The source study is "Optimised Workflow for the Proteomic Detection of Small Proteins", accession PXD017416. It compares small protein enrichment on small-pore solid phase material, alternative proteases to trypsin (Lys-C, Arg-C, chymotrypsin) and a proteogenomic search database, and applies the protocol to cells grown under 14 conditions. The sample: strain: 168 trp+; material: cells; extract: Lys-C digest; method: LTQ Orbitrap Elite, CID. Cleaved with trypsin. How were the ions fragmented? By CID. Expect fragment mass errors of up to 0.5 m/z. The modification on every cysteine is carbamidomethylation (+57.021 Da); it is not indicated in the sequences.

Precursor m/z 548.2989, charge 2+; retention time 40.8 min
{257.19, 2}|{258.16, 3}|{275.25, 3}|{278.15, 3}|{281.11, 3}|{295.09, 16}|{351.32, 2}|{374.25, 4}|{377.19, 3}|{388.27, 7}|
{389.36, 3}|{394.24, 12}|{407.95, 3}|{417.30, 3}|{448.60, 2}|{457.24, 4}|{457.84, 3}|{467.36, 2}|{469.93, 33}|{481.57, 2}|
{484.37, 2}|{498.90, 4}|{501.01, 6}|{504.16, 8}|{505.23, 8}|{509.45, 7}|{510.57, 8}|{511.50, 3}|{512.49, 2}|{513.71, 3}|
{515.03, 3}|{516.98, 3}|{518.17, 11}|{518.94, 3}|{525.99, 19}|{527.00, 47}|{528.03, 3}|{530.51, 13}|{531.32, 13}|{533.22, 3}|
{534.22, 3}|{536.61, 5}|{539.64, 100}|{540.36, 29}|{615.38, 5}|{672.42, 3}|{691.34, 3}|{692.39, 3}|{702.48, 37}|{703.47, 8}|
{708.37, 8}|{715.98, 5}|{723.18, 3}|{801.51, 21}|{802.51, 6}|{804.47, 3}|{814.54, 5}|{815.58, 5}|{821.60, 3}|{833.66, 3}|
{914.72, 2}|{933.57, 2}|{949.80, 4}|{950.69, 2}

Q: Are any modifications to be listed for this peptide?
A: Yes, it carries carbamylation on the N-terminus.

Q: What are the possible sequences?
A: (carb)-NHVSNILQK
Assignment confidence: fairly confident, 85%

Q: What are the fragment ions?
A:
275.25	y2
388.27	y3
615.38	y5
702.48	y6
801.51	y7
469.93	y8^2
295.09	b2
394.24	b3
708.37	b6
821.60	b7
257.19	y2-18
258.16	y2-17
484.37	y4-17
278.15	b2-17
377.19	b3-17
691.34	b6-17
804.47	b7-17
539.64	precursor-18^2
703.47	y6 13C
802.51	y7 13C

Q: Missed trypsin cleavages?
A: None present.

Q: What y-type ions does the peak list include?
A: y2, y3, y5, y6, y7 and y8.

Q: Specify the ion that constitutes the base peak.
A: m/z 539.64 is identified as precursor-18^2, representing the whole peptide after loss of water.